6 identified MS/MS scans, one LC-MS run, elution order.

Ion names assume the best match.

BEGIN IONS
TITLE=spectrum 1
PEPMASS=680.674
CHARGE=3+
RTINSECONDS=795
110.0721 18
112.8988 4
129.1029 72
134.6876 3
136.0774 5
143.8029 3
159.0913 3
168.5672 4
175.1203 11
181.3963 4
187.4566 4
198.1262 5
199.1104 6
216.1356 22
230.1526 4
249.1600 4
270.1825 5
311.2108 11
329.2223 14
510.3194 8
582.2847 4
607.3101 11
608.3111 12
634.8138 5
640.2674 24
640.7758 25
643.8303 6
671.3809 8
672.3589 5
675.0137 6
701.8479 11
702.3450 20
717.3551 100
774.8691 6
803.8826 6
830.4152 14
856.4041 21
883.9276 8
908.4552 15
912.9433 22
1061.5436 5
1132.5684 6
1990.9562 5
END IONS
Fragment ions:
- 1132.5684: y10
- 717.3551: y13(2+) +PGF
- 774.8691: y14(2+) +D
- 856.4041: y15(2+) +Y
- 912.9433: y16(2+) +L
- 216.1356: b2 +SK
- 329.2223: b3 +L
- 607.3101: b5 +YD
- 908.4552: b8 +PGF
- 198.1262: b2-18
- 199.1104: b2-17
- 311.2108: b3-18
- 110.0721: Imm-H
- 136.0774: Imm-Y
Possible sequences:
1) SKLYDPGFSHGYRQGKAE (prob. 0.90)
PTMs: none
Chemical formula: C91H134N26O28
Explained intensity: 47%
Cleavages seen: 5 of 17
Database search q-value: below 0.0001
Taxon: Acididesulfobacillus acetoxydans

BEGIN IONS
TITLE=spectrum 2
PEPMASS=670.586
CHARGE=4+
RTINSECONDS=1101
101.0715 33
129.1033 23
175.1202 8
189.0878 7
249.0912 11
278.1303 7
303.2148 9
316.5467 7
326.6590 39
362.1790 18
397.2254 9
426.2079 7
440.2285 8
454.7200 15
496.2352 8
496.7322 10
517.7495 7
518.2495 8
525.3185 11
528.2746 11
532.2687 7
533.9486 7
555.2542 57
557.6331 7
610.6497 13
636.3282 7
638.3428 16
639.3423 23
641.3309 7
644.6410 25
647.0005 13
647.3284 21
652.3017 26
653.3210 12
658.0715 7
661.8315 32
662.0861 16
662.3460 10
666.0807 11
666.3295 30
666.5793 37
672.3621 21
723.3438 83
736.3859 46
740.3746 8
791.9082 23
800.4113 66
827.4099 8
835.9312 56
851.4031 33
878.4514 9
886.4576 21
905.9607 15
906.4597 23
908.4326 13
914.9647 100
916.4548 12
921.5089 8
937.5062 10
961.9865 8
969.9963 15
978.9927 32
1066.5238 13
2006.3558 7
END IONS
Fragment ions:
- 636.3282: y11(2+)
- 736.3859: y13(2+) +EA
- 800.4113: y14(2+) +Q
- 533.9486: y14(3+)
- 835.9312: y15(2+) +A
- 557.6331: y15(3+)
- 886.4576: y16(2+) +T
- 914.9647: y17(2+) +G
- 978.9927: y18(2+) +Q
- 440.2285: b4
- 555.2542: b5 +D
- 278.1303: b5(2+)
- 652.3017: b6 +P
- 326.6590: b6(2+)
- 723.3438: b7 +A
- 362.1790: b7(2+)
- 851.4031: b8 +Q
- 426.2079: b8(2+)
- 908.4326: b9 +G
- 454.7200: b9(2+)
- 129.1033: y1-18
- 791.9082: y14-17(2+)
- 827.4099: y15-17(2+)
- 905.9607: y17-18(2+)
- 906.4597: y17-17(2+)
- 969.9963: y18-18(2+)
- 496.2352: b10-18(2+)
- 496.7322: b10-17(2+)
- 666.0807: precursor-18(4+)
- 666.3295: precursor-17(4+)
- 101.0715: Imm-Q
- 666.5793: precursor-17(4+) isotope
Possible sequences:
1) (-17.03)-QTARDPAQGTAQEAAEEARRESVPK (prob. 0.90)
PTMs: cyclisation to pyroglutamate on the N-terminus
Chemical formula: C109H179N37O42
Explained intensity: 70%
Cleavages seen: 10 of 24
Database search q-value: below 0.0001
Taxon: Acididesulfobacillus acetoxydans

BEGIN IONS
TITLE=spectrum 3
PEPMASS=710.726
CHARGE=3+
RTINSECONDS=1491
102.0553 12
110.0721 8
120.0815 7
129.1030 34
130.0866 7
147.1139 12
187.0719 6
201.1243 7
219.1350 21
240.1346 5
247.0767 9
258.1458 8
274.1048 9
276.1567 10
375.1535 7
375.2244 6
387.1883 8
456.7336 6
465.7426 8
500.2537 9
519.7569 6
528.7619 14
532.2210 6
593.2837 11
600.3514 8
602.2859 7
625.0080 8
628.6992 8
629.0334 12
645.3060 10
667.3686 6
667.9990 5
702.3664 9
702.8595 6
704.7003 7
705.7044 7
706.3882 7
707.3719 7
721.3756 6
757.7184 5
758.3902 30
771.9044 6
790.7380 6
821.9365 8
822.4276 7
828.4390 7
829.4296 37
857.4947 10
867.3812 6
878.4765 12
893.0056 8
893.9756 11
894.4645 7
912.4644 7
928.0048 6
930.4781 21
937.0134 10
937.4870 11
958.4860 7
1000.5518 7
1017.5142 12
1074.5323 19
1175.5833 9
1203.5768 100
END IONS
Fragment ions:
- 147.1139: y1 +K
- 276.1567: y2 +E
- 375.2244: y3 +V
- 600.3514: y10(2+)
- 857.4947: y14(2+)
- 893.0056: y15(2+) +A
- 628.6992: y16(3+) +V
- 247.0767: b2 +MD
- 821.9365: b14(2+)
- 878.4765: b15(2+) +L
- 928.0048: b16(2+) +V
- 129.1030: y1-18
- 130.0866: y1-17
- 258.1458: y2-18
- 102.0553: Imm-E
- 629.0334: y16(3+) isotope
Possible sequences:
1) MDVAKEKELREAELLVEK (prob. 0.90)
PTMs: none
Chemical formula: C92H160N24O31S
Explained intensity: 23%
Cleavages seen: 8 of 17
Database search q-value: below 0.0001
Taxon: Acididesulfobacillus acetoxydans
Another precursor seems to contribute: MREDLLATSGELS, 2+, precursor 711.35. Ions: y2 219.1350, b4 532.2210, y6 593.2837, b5 645.3060, b6 758.3902, b7 829.4296, b8 930.4781, b9 1017.5142, b10 1074.5323, b11 1203.5768

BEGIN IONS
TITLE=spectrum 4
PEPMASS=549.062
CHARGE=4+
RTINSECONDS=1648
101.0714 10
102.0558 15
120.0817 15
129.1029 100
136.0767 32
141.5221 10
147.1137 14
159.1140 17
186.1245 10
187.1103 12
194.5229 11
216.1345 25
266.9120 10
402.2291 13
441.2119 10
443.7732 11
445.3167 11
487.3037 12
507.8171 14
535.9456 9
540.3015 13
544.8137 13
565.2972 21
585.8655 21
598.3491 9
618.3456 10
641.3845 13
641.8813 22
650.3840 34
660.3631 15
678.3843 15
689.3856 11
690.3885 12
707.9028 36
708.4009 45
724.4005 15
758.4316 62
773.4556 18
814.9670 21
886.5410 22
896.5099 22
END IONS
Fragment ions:
- 147.1137: y1 +K
- 445.3167: y4 +LGK
- 773.4556: y7 +AEQ
- 886.5410: y8 +L
- 443.7732: y8(2+)
- 507.8171: y9(2+) +K
- 585.8655: y11(2+) +GV
- 650.3840: y12(2+) +E
- 707.9028: y13(2+) +D
- 758.4316: y14(2+) +T
- 814.9670: y15(2+) +L
- 896.5099: y16(2+) +Y
- 216.1345: b2 +SK
- 402.2291: b4 +SV
- 565.2972: b5 +Y
- 678.3843: b6 +L
- 129.1029: y1-18
- 641.3845: y12-18(2+)
- 641.8813: y12-17(2+)
- 660.3631: b6-18
- 159.1140: internal SV-28
- 186.1245: internal GK
- 187.1103: internal SV
- 101.0714: Imm-Q
- 102.0558: Imm-E
- 136.0767: Imm-Y
- 708.4009: y13(2+) isotope
Possible sequences:
1) SKSVYLTDEGVKLAEQLGKK (prob. 0.99)
PTMs: none
Chemical formula: C97H165N25O32
Explained intensity: 80%
Cleavages seen: 12 of 19
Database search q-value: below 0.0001
Taxon: Acididesulfobacillus acetoxydans

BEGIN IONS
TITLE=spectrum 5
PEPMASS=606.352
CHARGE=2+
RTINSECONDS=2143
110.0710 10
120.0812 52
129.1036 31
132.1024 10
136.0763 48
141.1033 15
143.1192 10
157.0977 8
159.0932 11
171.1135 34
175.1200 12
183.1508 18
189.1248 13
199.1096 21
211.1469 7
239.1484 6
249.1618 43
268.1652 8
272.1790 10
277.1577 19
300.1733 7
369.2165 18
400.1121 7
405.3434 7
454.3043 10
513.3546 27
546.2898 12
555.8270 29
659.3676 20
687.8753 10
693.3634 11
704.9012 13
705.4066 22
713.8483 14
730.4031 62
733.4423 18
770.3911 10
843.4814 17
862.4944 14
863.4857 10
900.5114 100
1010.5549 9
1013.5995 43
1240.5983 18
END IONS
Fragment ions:
- 175.1200: y1 +R
- 546.2898: y4 +NWA
- 659.3676: y5 +L
- 730.4031: y6 +A
- 843.4814: y7 +I
- 900.5114: y8 +G
- 1013.5995: y9 +L
- 555.8270: y10(2+) +P
- 199.1096: b2 +TP
- 369.2165: b4 +LG
- 171.1135: a2
- 183.1508: internal PL-28
- 211.1469: internal PL
- 268.1652: internal PLG
- 159.0932: Imm-W
Possible sequences:
1) TPLGIALNWAR (prob. 0.99)
PTMs: none
Chemical formula: C56H90N16O14
Explained intensity: 46%
Cleavages seen: 8 of 10
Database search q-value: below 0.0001
Taxon: Acididesulfobacillus acetoxydans

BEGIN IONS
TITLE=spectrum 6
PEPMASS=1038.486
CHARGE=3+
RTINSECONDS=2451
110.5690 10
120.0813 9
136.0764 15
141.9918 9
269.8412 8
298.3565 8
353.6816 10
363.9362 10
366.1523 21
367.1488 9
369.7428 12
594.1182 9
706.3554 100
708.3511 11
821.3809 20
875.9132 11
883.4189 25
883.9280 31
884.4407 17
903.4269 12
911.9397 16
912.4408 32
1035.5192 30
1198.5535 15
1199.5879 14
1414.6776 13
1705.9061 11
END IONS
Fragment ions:
- 706.3554: y6
- 353.6816: y6(2+)
- 821.3809: y7 +D
- 1035.5192: y9 +TL
- 883.4189: y16(2+)
- 911.9397: y17(2+) +G
- 366.1523: b3 +SMF
- 903.4269: y17-17(2+)
- 120.0813: Imm-F
- 136.0764: Imm-Y
- 883.9280: y16(2+) isotope
- 912.4408: y17(2+) isotope
Possible sequences:
1) SMFLEGSNVYYGPGPTNTYTLDPFTGER (prob. 0.90)
PTMs: none
Chemical formula: C140H201N33O46S
Explained intensity: 66%
Cleavages seen: 6 of 27
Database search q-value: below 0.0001
Taxon: Acididesulfobacillus acetoxydans

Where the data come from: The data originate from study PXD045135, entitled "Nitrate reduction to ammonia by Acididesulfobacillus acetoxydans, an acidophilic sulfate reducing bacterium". The biological material was derived from Acididesulfobacillus acetoxydans. Sample details: strain: DSM 29876; material: cells; medium: anoxic basal medium with glycerol and yeast extract; time: mid-exponential phase; treatment: sulfate as electron acceptor (20 mM sulfate). Digestion of the proteins employed trypsin. Instrument used: Orbitrap Exploris 480. Fragmentation used: HCD.